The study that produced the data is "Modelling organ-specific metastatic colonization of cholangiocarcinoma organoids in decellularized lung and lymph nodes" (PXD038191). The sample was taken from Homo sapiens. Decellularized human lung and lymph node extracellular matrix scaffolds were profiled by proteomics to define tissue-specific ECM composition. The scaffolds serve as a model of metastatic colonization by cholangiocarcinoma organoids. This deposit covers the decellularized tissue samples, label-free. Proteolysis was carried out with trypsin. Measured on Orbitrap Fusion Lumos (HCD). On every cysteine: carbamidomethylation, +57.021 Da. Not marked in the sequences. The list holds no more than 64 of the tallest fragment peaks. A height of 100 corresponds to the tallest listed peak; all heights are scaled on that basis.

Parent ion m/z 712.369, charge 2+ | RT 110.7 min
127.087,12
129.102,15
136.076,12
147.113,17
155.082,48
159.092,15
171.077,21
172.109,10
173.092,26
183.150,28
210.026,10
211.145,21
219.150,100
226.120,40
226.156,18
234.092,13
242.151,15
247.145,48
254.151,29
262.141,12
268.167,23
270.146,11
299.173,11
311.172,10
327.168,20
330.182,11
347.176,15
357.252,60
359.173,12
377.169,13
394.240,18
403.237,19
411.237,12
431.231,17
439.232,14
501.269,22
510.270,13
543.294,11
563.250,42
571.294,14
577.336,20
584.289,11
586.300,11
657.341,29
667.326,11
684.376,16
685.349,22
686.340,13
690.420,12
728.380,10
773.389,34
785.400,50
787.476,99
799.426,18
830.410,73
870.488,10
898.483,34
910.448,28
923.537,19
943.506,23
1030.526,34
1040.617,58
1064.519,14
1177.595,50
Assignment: FVFSLGPIWDDK (0.99)
Mods: none
Calculated monoisotopic mass: 1422.7184 Da
Bond coverage: 8 of 11
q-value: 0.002
Observed mass: 1422.723 Da
Specificity: one end was not made by the enzyme
Annotated peaks:
219.150	a2
830.410	y7
1177.595	y10
247.145	b2
563.250	y4
773.389	y6
1030.526	y9
268.167	int LGP
147.113	y1
129.102	y1-H2O
159.092	imm W
377.169	y3
262.141	y2